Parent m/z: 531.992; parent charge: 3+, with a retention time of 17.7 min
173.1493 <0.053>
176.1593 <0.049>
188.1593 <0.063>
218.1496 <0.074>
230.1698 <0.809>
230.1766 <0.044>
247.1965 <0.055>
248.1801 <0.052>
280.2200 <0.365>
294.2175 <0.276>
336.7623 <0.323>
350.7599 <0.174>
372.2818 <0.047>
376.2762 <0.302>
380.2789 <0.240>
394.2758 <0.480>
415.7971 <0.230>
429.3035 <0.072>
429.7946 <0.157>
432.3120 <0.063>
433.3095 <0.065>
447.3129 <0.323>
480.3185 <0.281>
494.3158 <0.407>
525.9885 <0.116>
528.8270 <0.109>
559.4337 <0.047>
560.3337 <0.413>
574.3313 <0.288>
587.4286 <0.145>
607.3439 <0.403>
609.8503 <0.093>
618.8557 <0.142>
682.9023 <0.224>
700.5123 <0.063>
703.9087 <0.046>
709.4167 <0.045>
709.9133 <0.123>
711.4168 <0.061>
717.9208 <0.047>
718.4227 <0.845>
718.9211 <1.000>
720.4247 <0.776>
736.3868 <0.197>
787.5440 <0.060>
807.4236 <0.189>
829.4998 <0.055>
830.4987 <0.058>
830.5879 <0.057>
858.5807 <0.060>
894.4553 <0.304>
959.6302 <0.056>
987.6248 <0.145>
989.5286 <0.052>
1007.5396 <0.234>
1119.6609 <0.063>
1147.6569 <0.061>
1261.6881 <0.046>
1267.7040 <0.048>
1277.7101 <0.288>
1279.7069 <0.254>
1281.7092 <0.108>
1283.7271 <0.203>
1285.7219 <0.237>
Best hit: [+229.1629]-K[+229.1629]LSAEC[+57.0215]AK[+229.1629] (confidence 99%)
Mods: a TMT 6/10/11-plex tag on the N-terminus, a TMT 6/10/11-plex tag on K1, carbamidomethylation on C6 and a TMT 6/10/11-plex tag on K8
Chemical formula: C61[13C]12H127N14[15N]3O19S
Theoretical neutral mass: 1592.9528 Da
Bond coverage: 7 of 7
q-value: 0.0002
Source protein: Insulin-degrading enzyme (Ide, P35559)
Protein positions: 899-906
Neutral mass: 1592.954 Da
Residues whose order the peaks leave open: none
Ion assignments:
  230.17 tag ion
  394.28 b3(2+)
  494.32 b5(2+)
  607.34 y3
  447.31 y2
  894.46 y6
  376.28 y1
  574.33 b6(2+)
  294.22 b1(2+)
  1007.54 y7
  736.39 y4
  807.42 y5
  350.76 b2(2+)
  429.79 b4(2+)
  987.62 b5
  587.43 b1
  525.99 p-18(3+)
  609.85 b7(2+)
  429.30 y2-18
  1119.66 a6
  700.51 b2
  1147.66 b6
  858.58 b4
  787.54 b3
  830.59 a4
  959.63 a5
  989.53 y7-18
  559.43 a1

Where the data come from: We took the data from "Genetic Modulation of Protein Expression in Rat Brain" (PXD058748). The origin of the sample is Rattus norvegicus. Sample details: material: whole brain. The protease here was trypsin. Tandem mass spectra were obtained on Orbitrap Fusion by means of HCD fragmentation.